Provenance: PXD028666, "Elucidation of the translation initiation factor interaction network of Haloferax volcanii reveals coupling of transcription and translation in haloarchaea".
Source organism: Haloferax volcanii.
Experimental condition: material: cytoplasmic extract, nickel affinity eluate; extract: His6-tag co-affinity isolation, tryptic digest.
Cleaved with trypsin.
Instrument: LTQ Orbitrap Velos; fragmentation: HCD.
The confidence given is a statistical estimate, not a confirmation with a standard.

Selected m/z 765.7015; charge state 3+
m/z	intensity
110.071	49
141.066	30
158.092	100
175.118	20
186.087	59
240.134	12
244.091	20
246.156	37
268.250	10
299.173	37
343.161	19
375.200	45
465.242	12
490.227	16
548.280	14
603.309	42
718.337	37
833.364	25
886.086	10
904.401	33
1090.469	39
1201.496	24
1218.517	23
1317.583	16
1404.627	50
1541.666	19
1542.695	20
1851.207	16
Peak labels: 175.118: y1 +R | 246.156: y2 +A | 375.200: y3 +E | 490.227: y4 +D | 603.309: y5 +L | 718.337: y6 +D | 833.364: y7 +D | 904.401: y8 +A | 1090.469: y10 +GE | 1218.517: y11 +Q | 1317.583: y12 +V | 1404.627: y13 +S | 1541.666: y14 +H | 186.087: b2 +NA | 299.173: b3 +L | 1201.496: y11-NH3 | 158.092: a2 | 244.091: QD internal | 343.161: QDV internal | 110.071: immonium H
Candidate: NALQDVLHSVQGEADDLDEAR
Probability: 99%
Theoretical neutral mass: 2294.0775 Da | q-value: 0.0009 | Neutral mass: 2294.083 Da | Cleavage: one end was not made by the enzyme | Stretches of unproven order: N1-A2, Q4-L7, G12-E13